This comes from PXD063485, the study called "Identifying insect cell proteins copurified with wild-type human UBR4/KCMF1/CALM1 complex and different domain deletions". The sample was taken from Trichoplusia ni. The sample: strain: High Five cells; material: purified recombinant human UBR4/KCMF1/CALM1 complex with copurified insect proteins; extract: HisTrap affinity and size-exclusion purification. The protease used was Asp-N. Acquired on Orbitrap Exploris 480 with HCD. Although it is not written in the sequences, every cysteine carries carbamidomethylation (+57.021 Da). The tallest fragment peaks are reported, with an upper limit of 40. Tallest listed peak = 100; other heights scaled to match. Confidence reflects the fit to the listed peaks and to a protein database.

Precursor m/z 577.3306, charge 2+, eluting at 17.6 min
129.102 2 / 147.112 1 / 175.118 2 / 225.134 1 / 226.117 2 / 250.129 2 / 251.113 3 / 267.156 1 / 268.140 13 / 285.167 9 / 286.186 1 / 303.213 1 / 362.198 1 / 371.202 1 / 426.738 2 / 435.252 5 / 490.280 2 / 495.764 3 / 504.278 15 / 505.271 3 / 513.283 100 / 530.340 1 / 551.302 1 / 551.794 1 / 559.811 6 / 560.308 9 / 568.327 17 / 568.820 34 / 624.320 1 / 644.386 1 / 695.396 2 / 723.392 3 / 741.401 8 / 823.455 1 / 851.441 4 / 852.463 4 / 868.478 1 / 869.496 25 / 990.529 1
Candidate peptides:
1) QRPQNVQRK | confident
Monoisotopic mass: 1152.6476 Da
Precursor mass error: -0.8 ppm
Protein: 40S ribosomal protein S26 (LOC113503792, A0A7E5WLS0)
Protein positions: 142-150
Species: Trichoplusia ni
Stretches of unproven order: Q1-R2, P3-Q4
Marked peaks:
m/z 129.102: y1-H2O
m/z 147.112: y1
m/z 226.117: int(PQ)
m/z 267.156: b2-H2O
m/z 268.140: b2-NH3
m/z 285.167: b2
m/z 286.186: y2-NH3
m/z 303.213: y2
m/z 362.198: b6(2+)
m/z 426.738: y7-NH3(2+)
m/z 435.252: y7(2+)
m/z 495.764: b8-NH3(2+)
m/z 504.278: b8(2+)
m/z 530.340: y4
m/z 568.327: precursor-H2O(2+)
m/z 568.820: precursor-NH3(2+)
m/z 624.320: b5
m/z 644.386: y5
m/z 695.396: a6
m/z 723.392: b6
m/z 823.455: a7
m/z 851.441: b7
m/z 852.463: y7-NH3
m/z 869.496: y7
m/z 990.529: b8-NH3